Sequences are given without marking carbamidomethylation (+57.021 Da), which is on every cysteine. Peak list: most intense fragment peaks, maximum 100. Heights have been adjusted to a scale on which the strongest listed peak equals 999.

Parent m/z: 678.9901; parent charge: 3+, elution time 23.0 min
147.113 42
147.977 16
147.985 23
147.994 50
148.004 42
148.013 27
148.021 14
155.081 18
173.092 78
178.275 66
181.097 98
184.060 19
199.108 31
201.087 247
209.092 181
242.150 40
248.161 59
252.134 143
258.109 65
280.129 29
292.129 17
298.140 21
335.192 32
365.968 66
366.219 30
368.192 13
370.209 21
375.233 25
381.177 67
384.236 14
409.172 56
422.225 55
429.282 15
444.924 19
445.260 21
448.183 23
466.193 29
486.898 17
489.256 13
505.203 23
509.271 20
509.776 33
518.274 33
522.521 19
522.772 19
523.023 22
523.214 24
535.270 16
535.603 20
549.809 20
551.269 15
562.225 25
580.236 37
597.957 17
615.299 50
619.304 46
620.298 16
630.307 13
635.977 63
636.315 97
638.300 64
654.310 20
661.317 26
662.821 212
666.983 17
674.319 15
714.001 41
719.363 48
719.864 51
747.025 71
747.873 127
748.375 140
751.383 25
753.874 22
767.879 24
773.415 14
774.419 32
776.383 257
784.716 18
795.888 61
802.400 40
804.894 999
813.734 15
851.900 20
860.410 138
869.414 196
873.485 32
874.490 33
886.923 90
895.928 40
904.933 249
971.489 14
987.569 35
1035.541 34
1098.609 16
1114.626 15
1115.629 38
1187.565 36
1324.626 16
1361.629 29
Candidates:
#1 EPAEGGGLSSDRQLSESSTK - secure, 99%
Molecular formula: C81H135N25O36; Precursor error: -0.8 ppm; Explained intensity: 68%; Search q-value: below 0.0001; Species: Homo sapiens; Observed mass: 2033.948 Da
Fragment annotation:
* 147.11 = y1
* 173.09 = internal AE-CO
* 199.11 = a2
* 201.09 = internal AE
* 209.09 = b2-H2O
* 242.15 = internal QL
* 248.16 = y2
* 258.11 = internal AEG
* 280.13 = b3-H2O
* 298.14 = b3
* 335.19 = y3
* 409.17 = b4-H2O
* 422.23 = y4
* 466.19 = b5-H2O
* 509.27 = y9-H2O++
* 518.27 = y9++
* 523.21 = b6-H2O
* 551.27 = y5
* 580.24 = b7-H2O
* 619.30 = y11++
* 635.98 = y19+++
* 636.32 = y19+++ 13C
* 638.30 = y6
* 654.31 = y12-NH3++
* 662.82 = y12++
* 719.36 = y13++
* 719.86 = y13++ 13C
* 747.87 = y14++
* 748.38 = y14++ 13C
* 751.38 = y7
* 776.38 = y15++
* 795.89 = y16-H2O++
* 804.89 = y16++
* 860.41 = y17-H2O++
* 869.41 = y17++
* 895.93 = y18-H2O++
* 904.93 = y18++
* 1035.54 = y9
* 1324.63 = y12

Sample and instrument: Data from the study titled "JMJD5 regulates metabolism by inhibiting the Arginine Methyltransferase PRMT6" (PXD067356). The study covers Homo sapiens and Mus musculus. The study asks how the dioxygenase JMJD5 acts on its targets and identifies arginine hydroxylation of ISY1, which then inhibits PRMT6. These runs analyse ISY1 in the presence of wild-type or catalytically dead JMJD5, in triplicate, presumably to detect the JMJD5-dependent hydroxylation. Experimental condition: genotype: JMJD5 wild type. The peptides result from digestion with trypsin. The instrument in this experiment was Orbitrap Fusion Lumos; ions were fragmented by HCD.